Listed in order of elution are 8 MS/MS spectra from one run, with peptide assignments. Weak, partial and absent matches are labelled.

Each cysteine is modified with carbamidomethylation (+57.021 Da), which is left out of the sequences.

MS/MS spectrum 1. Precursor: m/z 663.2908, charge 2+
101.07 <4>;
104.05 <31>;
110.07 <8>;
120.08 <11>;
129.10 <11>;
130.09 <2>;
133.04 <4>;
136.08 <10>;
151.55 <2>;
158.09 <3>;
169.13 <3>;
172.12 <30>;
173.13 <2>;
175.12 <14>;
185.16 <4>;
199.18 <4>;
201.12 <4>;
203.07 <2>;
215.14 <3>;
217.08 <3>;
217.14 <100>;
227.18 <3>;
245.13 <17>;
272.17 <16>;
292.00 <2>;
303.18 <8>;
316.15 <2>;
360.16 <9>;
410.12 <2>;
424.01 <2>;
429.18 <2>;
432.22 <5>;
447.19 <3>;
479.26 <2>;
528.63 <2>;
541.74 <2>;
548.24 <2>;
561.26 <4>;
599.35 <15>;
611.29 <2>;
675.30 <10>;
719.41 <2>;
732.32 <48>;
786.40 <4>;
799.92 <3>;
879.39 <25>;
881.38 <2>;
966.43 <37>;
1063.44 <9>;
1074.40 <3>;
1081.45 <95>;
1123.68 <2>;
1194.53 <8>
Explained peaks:
175.12  y1
303.18  y2
432.22  y3
561.26  y4
675.30  y5
732.32  y6
879.39  y7
966.43  y8
1081.45  y9
1194.53  y10
245.13  b2
360.16  b3
447.19  b4
158.09  y1-NH3
1063.44  y9-H2O
429.18  b4-H2O
217.14  a2
203.07  int(DS)
316.15  int(IDS)
101.07  imm. Q
104.05  imm. M
120.08  imm. F
Plausible peptides:
1. MIDSFGNEEQR 0.99
Calculated mass: 1324.5718 Da
Share of listed intensity explained: 74%

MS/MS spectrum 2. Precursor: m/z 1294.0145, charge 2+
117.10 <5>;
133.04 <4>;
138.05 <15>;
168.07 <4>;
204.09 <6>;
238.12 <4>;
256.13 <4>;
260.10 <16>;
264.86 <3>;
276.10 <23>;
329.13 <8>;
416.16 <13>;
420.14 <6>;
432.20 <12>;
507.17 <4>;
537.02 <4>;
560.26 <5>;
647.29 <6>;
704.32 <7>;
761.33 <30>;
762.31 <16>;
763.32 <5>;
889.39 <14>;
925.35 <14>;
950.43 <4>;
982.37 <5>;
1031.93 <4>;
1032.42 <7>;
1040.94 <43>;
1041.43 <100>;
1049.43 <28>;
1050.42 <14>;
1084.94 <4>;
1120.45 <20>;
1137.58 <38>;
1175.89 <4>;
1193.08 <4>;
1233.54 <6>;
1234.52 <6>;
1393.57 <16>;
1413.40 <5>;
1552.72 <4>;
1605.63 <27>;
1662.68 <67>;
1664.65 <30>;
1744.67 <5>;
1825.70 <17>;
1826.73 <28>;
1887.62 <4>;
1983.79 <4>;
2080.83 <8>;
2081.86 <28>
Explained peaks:
276.10  y2
432.20  y3
560.26  y4
647.29  y5
704.32  y6
761.33  y7
889.39  y8
1049.43  y9
1120.45  y10
1233.54  y11
1393.57  y12
1605.63  y14
1662.68  y15
1983.79  y18
2080.83  y19
1040.94  y19^2
260.10  b2
420.14  b3
507.17  b4
925.35  b8
982.37  b9
1031.93  y19-H2O^2
1032.42  y19-NH3^2
238.12  int(PGT-H2O)
256.13  int(PGT)
133.04  imm. C(cam)
1041.43  y19^2 iso1
Plausible peptides:
1. VCCSPGTYGPDCLACQGGSQRPC 0.99
Calculated mass: 2586.0178 Da
Share of listed intensity explained: 64%

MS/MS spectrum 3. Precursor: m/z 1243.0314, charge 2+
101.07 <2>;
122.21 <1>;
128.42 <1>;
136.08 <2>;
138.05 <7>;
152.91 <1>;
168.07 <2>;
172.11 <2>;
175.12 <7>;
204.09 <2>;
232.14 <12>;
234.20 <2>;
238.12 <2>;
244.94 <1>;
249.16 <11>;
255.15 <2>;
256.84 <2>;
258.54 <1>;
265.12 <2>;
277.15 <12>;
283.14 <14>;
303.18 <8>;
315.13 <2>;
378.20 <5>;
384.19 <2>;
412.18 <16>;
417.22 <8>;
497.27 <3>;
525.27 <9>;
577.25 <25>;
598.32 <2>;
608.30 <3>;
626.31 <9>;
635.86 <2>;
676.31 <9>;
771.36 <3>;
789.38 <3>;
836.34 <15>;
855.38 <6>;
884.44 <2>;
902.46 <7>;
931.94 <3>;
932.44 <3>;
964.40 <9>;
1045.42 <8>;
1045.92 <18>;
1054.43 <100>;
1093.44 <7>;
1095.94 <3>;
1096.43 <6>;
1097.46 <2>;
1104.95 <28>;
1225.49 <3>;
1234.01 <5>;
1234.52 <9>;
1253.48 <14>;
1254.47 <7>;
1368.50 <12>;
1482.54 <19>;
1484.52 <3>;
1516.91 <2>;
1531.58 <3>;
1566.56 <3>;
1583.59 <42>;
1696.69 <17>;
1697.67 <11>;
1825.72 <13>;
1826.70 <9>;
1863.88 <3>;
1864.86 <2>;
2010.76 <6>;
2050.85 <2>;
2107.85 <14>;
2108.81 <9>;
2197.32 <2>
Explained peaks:
175.12  y1
232.14  y2
303.18  y3
417.22  y4
577.25  y5
676.31  y6
836.34  y7
964.40  y8
1093.44  y9
1253.48  y10
1368.50  y11
1482.54  y12
1583.59  y13
1696.69  y14
1825.72  y15
2107.85  y18
1054.43  y18^2
1104.95  y19^2
277.15  b2
378.20  b3
789.38  b7
902.46  b8
1566.56  y13-NH3
1045.42  y18-H2O^2
1045.92  y18-NH3^2
1095.94  y19-H2O^2
1096.43  y19-NH3^2
771.36  b7-H2O
884.44  b8-H2O
2050.85  b17-H2O
249.16  a2
1234.01  prec-H2O^2
1234.52  prec-NH3^2
265.12  int(YT)
283.14  int(PGQ)
315.13  int(GQE)
384.19  int(TPGQ)
412.18  int(PGQE)
525.27  int(PGQEI)
626.31  int(PGQEIT)
101.07  imm. Q
136.08  imm. Y
Plausible peptides:
1. LYTPGQEITNDCEQCVCNAGR 0.99
Calculated mass: 2484.0468 Da
Share of listed intensity explained: 82%

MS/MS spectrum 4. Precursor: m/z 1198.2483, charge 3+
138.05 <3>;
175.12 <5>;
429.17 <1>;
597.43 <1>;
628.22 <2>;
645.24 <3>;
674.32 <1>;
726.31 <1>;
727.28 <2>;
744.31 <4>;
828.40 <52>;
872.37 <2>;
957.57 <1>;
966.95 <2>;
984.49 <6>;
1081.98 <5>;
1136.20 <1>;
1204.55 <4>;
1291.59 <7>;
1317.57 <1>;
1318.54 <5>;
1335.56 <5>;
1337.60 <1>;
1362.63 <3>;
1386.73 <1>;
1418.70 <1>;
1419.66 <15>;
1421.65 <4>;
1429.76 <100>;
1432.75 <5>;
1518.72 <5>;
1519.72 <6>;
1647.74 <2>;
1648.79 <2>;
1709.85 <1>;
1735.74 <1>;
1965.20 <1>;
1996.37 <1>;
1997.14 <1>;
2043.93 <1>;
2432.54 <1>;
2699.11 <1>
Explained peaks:
175.12  y1
828.40  y7
984.49  y9
1204.55  y11
1291.59  y12
1362.63  y13
1419.66  y14
1518.72  y15
1647.74  y16
1081.98  y21^2
674.32  b7
429.17  int(AENN)
1519.72  y15 iso1
Plausible peptides:
1. TTM[+15.9949]GGPLPPHLALKAENNSEVGASGYGVPGPTWDR 0.90
Calculated mass: 3591.7416 Da
Share of listed intensity explained: 42%

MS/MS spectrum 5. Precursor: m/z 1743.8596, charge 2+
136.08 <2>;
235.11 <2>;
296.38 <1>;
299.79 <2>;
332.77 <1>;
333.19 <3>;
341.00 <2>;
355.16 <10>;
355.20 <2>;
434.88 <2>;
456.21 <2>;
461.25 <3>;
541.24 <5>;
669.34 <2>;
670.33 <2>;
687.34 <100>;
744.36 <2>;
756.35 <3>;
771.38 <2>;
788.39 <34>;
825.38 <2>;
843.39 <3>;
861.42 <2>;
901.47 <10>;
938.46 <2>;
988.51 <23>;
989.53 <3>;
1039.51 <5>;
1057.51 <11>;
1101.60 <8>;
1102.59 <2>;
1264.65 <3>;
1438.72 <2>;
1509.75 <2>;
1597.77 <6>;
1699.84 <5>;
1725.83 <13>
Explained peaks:
333.19  y2
461.25  y3
687.34  y5
788.39  y6
901.47  y7
988.51  y8
1101.60  y9
1264.65  y10
1438.72  y12
1509.75  y13
669.34  y5-H2O
670.33  y5-NH3
771.38  y6-NH3
1725.83  y15-H2O
1699.84  y31-NH3^2
1597.77  b16-H2O
235.11  int(YA)
355.16  int(PEQ)
456.21  int(TPEQ)
541.24  int(PEQW)
136.08  imm. Y
Plausible peptides:
1. AKAGVETTTPSKQSNN[+0.9840]KYAASSYLSLTPEQWK 0.30
2. AKAGVETTTPSKQSN[+0.9840]NKYAASSYLSLTPEQWK 0.30
3. AKAGVETTTPSKQ[+0.9840]SNNKYAASSYLSLTPEQWK 0.20
4. AKAGVETTTPSKQSNNKYAASSYLSLTPEQWK via the M+1 peak 0.15

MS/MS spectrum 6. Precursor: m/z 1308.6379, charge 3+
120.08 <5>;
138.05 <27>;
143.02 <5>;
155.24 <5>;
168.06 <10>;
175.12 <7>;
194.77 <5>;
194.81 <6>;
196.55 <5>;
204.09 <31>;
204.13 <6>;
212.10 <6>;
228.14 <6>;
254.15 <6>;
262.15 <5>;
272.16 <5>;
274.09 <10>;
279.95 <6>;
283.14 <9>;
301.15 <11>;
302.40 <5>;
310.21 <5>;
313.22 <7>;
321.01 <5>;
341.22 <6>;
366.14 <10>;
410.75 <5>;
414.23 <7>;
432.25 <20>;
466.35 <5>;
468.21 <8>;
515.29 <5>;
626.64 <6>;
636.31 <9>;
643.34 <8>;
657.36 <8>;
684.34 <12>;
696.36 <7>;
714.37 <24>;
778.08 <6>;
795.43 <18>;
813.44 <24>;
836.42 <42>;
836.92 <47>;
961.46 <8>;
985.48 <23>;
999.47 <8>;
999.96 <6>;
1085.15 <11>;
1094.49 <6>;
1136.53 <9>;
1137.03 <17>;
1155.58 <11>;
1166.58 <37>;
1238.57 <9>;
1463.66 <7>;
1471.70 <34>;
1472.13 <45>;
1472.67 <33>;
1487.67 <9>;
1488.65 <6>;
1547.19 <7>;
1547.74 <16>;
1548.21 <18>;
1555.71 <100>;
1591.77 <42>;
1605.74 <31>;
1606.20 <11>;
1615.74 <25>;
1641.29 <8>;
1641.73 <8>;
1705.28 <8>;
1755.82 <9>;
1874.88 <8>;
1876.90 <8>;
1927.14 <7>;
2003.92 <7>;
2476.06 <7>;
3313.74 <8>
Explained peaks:
175.12  y1
262.15  y2
432.25  y4
684.34  y6
999.47  y8
1471.70  y24^2
1555.71  y26^2
272.16  b3
414.23  b5
515.29  b6
643.34  b7
714.37  b8
813.44  b9
1874.88  b34^2
254.15  b3-H2O
696.36  b8-H2O
795.43  b9-H2O
283.14  int(APN)
301.15  int(ATQ)
468.21  int(PNQQ)
636.31  int(PAPNQQ)
120.08  imm. F
Plausible peptides:
1. LSAAATQAVPAPNQQPEVFCNQIFINNEWHDAVSR via the M+1 peak 0.40
2. LSAAATQAVPAPNQQPEVFCNQIFINN[+0.9840]EWHDAVSR 0.15
3. LSAAATQAVPAPNQQPEVFCN[+0.9840]QIFINNEWHDAVSR 0.10
4. LSAAATQAVPAPNQQPEVFCNQIFIN[+0.9840]NEWHDAVSR 0.10

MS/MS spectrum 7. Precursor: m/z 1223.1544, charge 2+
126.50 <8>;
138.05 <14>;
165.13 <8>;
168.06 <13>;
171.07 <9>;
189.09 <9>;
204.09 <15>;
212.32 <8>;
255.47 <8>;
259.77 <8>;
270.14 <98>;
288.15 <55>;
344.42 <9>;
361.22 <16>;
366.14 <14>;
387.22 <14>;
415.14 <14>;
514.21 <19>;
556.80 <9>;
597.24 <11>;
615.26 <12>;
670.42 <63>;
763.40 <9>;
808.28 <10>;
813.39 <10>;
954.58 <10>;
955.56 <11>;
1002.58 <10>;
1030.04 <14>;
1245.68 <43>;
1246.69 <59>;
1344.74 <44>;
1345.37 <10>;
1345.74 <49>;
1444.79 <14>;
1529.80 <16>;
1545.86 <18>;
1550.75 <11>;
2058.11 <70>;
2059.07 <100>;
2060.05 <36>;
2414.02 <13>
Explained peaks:
361.22  y3
670.42  y6
955.56  y9
1246.69  y11
1345.74  y12
1444.79  y13
1545.86  y14
2059.07  y19
1030.04  y19^2
189.09  b2
288.15  b3
387.22  b4
171.07  b2-H2O
270.14  b3-H2O
415.14  int(PSDD)
514.21  int(PSDDV)
Plausible peptides:
1. STVVPSDDVTVVYQN[+0.9840]GLPVISVR 0.75
2. STVVPSDDVTVVYQ[+0.9840]NGLPVISVR 0.15
These differ only in where the modification sits.

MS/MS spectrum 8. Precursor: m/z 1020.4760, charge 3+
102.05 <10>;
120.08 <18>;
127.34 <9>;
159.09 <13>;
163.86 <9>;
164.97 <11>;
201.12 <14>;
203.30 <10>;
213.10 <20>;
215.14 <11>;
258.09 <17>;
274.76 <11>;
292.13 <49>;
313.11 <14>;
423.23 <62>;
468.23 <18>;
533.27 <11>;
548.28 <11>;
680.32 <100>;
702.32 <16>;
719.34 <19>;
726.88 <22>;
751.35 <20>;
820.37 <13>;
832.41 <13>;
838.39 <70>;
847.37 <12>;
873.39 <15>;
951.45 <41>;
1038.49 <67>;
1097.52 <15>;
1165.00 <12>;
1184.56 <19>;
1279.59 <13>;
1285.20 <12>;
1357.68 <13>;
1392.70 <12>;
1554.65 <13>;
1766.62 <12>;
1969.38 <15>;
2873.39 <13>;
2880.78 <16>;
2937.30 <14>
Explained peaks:
213.10  y2
423.23  y4
680.32  y6
751.35  y7
838.39  y8
951.45  y9
1038.49  y10
292.13  b3
533.27  b5
719.34  b7
832.41  b8
820.37  y8-H2O
702.32  b7-NH3
201.12  int(LS)
258.09  int(PC)
468.23  int(PCPI)
102.05  imm. E
120.08  imm. F
Plausible peptides:
1. SGFIQDALGNCIDINECLSISAPCPIGH via the M+1 peak 0.90
Calculated mass: 3057.3994 Da
Share of listed intensity explained: 64%

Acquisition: The analysed material came from Homo sapiens. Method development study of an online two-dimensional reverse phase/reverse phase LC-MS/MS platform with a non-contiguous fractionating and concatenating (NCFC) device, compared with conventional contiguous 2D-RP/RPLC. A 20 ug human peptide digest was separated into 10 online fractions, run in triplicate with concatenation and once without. Experimental condition: fraction: 01. How were the ions fragmented? By HCD.